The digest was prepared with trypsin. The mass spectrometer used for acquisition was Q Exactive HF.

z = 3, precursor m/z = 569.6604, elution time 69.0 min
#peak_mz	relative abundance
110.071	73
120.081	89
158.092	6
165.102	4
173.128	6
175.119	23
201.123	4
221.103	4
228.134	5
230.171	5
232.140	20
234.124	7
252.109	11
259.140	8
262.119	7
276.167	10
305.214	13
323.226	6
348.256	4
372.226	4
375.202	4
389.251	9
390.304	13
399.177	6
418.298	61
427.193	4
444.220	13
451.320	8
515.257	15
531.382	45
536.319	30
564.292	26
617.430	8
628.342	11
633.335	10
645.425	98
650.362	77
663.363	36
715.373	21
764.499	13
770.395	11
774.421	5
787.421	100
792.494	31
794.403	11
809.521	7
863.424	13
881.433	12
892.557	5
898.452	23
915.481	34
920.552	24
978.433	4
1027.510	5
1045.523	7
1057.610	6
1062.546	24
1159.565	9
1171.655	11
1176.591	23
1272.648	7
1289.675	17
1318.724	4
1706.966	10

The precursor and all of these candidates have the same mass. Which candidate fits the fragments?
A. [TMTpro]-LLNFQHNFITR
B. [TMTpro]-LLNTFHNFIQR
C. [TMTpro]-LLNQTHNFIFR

Final answer: A, [TMTpro]-LLNFQHNFITR.

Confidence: secure, 99%
Ion assignments: immonium H 110.071 | immonium F 120.081 | y1-NH3 158.092 | y1 175.119 | int LN 228.134 | int NF-CO 234.124 | int HN 252.109 | y2-NH3 259.140 | int NF 262.119 | y2 276.167 | tag ion 305.214 | y3-NH3 372.226 | int LNF 375.202 | y3 389.251 | a1 390.304 | int HNF 399.177 | b1 418.298 | b2 531.382 | y4 536.319 | a3 617.430 | y5-NH3 633.335 | b3 645.425 | y5 650.362 | a4 764.499 | y6-NH3 770.395 | y6 787.421 | b4 792.494 | a5 892.557 | y7-NH3 898.452 | y7 915.481 | b5 920.552 | y8-NH3 1045.523 | b6 1057.610 | y8 1062.546 | y9-NH3 1159.565 | b7 1171.655 | y9 1176.591 | y10-NH3 1272.648 | y10 1289.675 | b8 1318.724 | precursor 1706.966